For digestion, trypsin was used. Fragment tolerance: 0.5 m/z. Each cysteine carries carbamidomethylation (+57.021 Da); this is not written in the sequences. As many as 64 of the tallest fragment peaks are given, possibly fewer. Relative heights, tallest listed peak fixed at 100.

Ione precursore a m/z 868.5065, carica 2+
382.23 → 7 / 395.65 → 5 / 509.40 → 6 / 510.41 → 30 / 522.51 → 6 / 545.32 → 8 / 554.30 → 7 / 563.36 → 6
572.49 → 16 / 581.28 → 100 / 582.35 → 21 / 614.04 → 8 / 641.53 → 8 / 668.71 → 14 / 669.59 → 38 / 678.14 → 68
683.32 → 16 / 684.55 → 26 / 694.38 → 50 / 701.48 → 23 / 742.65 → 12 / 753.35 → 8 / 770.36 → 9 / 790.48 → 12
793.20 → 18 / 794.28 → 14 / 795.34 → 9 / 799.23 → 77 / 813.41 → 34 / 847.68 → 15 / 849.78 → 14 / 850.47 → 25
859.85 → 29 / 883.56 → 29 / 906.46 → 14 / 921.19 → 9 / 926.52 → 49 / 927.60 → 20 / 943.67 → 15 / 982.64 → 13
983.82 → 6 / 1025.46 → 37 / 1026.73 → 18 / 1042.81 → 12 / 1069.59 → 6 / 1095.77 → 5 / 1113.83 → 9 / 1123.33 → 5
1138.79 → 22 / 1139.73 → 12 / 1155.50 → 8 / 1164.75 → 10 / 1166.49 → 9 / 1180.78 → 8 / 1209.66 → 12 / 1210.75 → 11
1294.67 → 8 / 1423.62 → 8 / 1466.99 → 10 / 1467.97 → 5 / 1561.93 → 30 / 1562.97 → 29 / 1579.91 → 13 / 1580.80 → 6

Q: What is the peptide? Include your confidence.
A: [Delta:H(2)C(2)]-LLEQALVIEEQLRR
P(correct): 90%

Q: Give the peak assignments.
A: 382.23 [b3+], 510.41 [b4+], 554.30 [y4-H2O+], 563.36 [b5-H2O+], 572.49 [y4+], 581.28 [b5+], 582.35 [b5+ isotope], 614.04 [y10++], 678.14 [y11++], 694.38 [b6+], 701.48 [y5+], 742.65 [y12++], 799.23 [y13++], 813.41 [y6-NH3+], 859.85 [p-H2O++], 906.46 [b8+], 926.52 [y7-NH3+], 927.60 [y7-NH3+ isotope], 943.67 [y7+], 1042.81 [y8+], 1138.79 [y9-NH3+], 1139.73 [y9-NH3+ isotope], 1155.50 [y9+], 1164.75 [b10+], 1209.66 [y10-NH3+], 1210.75 [y10-NH3+ isotope], 1561.93 [b13+], 1562.97 [b13+ isotope], 1579.91 [y13-NH3+], 1580.80 [y13-NH3+ isotope]

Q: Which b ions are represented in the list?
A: b3, b4, b5, b6, b8, b10 and b13.

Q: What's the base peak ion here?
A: For m/z 581.28, the assignment is b5+: the first 5 residues (LLEQA), charge 1+.

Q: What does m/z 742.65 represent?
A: m/z 742.65 is identified as y12++, representing the last 12 residues (EQALVIEEQLRR), charge 2+.

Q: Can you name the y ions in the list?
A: y4, y5, y7, y8, y9, y10, y11, y12 and y13.